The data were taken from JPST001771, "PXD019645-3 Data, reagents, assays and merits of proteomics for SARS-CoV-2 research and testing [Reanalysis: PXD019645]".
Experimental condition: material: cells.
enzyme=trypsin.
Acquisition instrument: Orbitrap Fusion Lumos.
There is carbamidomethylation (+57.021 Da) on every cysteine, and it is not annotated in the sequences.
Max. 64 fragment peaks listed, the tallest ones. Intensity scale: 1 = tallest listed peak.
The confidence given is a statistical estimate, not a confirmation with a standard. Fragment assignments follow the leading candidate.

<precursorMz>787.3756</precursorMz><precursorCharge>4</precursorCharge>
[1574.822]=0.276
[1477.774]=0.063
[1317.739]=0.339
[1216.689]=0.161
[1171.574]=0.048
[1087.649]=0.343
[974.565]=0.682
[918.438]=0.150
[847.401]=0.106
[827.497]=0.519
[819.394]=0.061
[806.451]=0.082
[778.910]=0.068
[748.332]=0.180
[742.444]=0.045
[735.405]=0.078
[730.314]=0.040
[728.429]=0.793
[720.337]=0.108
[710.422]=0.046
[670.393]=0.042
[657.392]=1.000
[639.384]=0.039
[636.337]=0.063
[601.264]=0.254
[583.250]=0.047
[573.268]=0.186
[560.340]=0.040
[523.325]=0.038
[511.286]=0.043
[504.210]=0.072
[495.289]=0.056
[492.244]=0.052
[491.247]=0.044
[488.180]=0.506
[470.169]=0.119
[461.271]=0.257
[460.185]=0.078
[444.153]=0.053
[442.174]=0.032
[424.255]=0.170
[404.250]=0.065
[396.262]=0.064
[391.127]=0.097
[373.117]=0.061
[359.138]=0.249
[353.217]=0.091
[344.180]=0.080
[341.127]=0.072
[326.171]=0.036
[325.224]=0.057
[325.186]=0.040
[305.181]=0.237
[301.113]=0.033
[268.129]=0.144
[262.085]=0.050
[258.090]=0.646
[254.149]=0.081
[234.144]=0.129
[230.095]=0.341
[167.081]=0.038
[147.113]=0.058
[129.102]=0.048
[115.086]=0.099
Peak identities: y1 +K = 147.113; y6 = 636.337; y7 +V = 735.405; b3 +GQD = 301.113; y1-H2O = 129.102; y8-CH4SO = 742.444
Putative peptide: GQDMETEAHQNKLEEMINELAVAM(+15.99)TAVK, about even, 60% / anything else, about even, 40%